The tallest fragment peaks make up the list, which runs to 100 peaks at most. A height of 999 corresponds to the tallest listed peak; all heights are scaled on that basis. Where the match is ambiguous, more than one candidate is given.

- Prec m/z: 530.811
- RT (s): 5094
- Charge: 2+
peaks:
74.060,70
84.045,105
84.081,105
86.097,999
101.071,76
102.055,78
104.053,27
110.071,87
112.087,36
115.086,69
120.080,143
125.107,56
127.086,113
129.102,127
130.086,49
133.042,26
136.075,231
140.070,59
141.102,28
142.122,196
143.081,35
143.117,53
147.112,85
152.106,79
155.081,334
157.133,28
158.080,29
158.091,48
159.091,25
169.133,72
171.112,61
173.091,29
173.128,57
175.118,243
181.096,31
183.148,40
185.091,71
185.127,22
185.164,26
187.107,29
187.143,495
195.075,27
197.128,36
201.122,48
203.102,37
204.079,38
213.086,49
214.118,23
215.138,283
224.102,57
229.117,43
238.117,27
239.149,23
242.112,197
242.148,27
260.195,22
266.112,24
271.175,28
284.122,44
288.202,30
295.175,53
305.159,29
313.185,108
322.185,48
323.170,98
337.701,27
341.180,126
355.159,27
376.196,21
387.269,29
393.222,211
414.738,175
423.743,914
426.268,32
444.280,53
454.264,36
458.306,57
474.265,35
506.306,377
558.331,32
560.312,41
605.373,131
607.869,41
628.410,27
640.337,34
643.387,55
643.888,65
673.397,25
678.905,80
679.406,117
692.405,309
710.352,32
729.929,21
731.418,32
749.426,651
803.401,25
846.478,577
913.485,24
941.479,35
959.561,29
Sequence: LTPGSVIAFR [high]
PTMs: none
Elemental formula: C49H81N13O13
Bonds covered: 9 of 9
Protein: Glycogen debranching enzyme (AGL, A0A671UFB2)
Location: 850-859
Species: Sparus aurata
Measured neutral mass: 1059.607 Da
Residues the ladder does not order: none
Marked peaks: {"y1": 175.118, "y2": 322.185, "y3": 393.222, "y4": 506.306, "y5": 605.373, "y6": 692.405, "y7": 749.426, "y8": 846.478, "y8^2+": 423.743, "y9^2+": 474.265, "b2": 215.138, "y1-17": 158.091, "y2-17": 305.159, "y3-17": 376.196, "y6-18^2+": 337.701, "y7-18": 731.418, "y8-18^2+": 414.738, "b2-18": 197.128, "a2": 187.143, "int. PG-28": 127.086, "int. PG": 155.081, "int. IA-28": 157.133, "int. IA": 185.127, "int. SV": 187.107, "int. PGS-18": 224.102, "int. PGS": 242.112, "int. PGSV": 341.180, "int. PGSVI": 454.264, "Imm-T": 74.060, "Imm-L/I": 86.097, "Imm-R-17": 112.087, "Imm-F": 120.080}

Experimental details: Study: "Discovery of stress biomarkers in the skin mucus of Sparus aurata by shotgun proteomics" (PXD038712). Sample: Sparus aurata. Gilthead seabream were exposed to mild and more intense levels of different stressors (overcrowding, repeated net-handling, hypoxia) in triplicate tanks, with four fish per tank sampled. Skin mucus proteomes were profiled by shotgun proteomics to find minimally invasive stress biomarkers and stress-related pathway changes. The sample: material: skin mucus; treatment: hypoxia. The protein sample was treated with trypsin for digestion. Data acquired on Q Exactive.